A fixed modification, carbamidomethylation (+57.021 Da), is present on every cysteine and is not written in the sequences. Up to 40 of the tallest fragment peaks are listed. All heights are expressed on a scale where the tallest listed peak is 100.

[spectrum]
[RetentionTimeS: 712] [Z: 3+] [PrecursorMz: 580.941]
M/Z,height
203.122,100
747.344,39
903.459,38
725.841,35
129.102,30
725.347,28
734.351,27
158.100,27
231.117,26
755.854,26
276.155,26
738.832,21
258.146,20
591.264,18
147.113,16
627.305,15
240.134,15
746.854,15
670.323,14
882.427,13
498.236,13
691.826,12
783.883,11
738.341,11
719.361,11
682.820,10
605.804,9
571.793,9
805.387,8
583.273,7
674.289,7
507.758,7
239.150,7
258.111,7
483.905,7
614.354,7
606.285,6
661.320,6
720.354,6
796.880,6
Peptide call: MVQEAEK[Carbamyl]YKAEDEK
Estimated confidence: medium
Other candidates: n/a
Fragment matches:
mz,ion
129.102,y1-H2O
147.113,y1
203.122,a2
231.117,b2
258.111,internal QE
258.146,y2-H2O
276.155,y2
583.273,y9-NH3++
591.264,y5
627.305,y10++
682.820,y11-H2O++
691.826,y11++
719.361,y6
746.854,y12-H2O++
747.344,y12-NH3++
755.854,y12++
796.880,y13-NH3++
805.387,y13++
882.427,y7

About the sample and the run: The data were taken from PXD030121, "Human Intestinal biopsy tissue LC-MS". The material is from Homo sapiens. Recorded for this sample: material: colon biopsy tissue; clinical group: severe ulcerative colitis; treatment: none (no infliximab history). Peptides were generated by digestion with trypsin. Instrument and fragmentation method: Orbitrap Exploris 480, HCD.